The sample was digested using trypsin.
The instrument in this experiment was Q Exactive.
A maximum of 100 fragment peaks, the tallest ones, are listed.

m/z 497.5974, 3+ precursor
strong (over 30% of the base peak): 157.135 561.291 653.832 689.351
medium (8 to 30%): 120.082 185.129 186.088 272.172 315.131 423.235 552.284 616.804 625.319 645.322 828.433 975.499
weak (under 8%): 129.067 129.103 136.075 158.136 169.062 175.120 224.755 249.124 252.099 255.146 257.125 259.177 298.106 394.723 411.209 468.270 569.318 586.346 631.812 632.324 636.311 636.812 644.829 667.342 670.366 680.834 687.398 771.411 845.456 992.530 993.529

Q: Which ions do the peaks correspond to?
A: [(175.120, "y(1)"), (272.172, "y(2)"), (586.346, "y(5)"), (687.398, "y(6)"), (394.723, "y(7)^2"), (845.456, "y(8)"), (423.235, "y(8)^2"), (992.530, "y(9)"), (561.291, "y(10)^2"), (625.319, "y(11)^2"), (653.832, "y(12)^2"), (689.351, "y(13)^2"), (185.129, "b(2)"), (255.146, "y(2)-NH3"), (468.270, "y(4)-NH3"), (569.318, "y(5)-NH3"), (670.366, "y(6)-NH3"), (771.411, "y(7)-NH3"), (828.433, "y(8)-NH3"), (975.499, "y(9)-NH3"), (552.284, "y(10)-H2O^2"), (616.804, "y(11)-NH3^2"), (644.829, "y(12)-H2O^2"), (645.322, "y(12)-NH3^2"), (680.834, "y(13)-NH3^2"), (157.135, "a(2)"), (129.067, "int AG"), (186.088, "int GQ"), (257.125, "int AGQ"), (315.131, "int GQE"), (120.082, "immonium F"), (993.529, "y(9) isotope")]

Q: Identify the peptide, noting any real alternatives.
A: LAGQEFGTTTGRPR, near certain, 99%